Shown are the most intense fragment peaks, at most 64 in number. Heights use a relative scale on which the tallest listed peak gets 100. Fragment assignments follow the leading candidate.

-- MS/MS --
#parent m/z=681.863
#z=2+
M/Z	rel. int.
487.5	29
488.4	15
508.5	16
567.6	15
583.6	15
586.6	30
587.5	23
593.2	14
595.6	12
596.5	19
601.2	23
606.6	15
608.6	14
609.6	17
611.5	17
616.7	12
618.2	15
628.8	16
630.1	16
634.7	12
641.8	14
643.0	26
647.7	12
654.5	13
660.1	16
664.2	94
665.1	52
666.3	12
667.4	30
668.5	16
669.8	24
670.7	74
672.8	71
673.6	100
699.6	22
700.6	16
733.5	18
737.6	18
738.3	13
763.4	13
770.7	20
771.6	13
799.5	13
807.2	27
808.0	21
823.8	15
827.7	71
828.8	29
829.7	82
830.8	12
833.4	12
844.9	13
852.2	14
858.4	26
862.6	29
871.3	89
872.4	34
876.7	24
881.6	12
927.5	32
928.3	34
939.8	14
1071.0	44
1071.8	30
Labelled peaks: y4 at 487.5 | y5 +V at 586.6 | y6 +L at 699.6 | y7 +A at 770.7 | y8 +G at 827.7 | y10 +GW at 1071.0 | b5 at 593.2 | b8 +ALV at 876.7 | a4 at 508.5 | prec-18^2 at 672.8 | y7 isotope at 771.6 | y8 isotope at 828.8 | y10 isotope at 1071.8
Proposed peptide: YEGWGALVQALR (0.99)
Modifications: none | Elemental formula: C63H95N17O17 | Theoretical neutral mass: 1361.7092 Da | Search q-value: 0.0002 | Neutral mass: 1361.711 Da | Order not shown by the fragments: Y1-E2, G3-W4, Q9-R12

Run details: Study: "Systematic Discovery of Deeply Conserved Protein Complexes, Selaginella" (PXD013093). organism=Selaginella moellendorffii. Recorded for this sample: run type: fraction series; material: green tissue; extract: native protein extract, size exclusion chromatography; fraction: SEC fraction 04. Proteins were cut into peptides with trypsin. Instrument of acquisition: Orbitrap Fusion Lumos. Fragment m/z values are accurate only to about 0.5.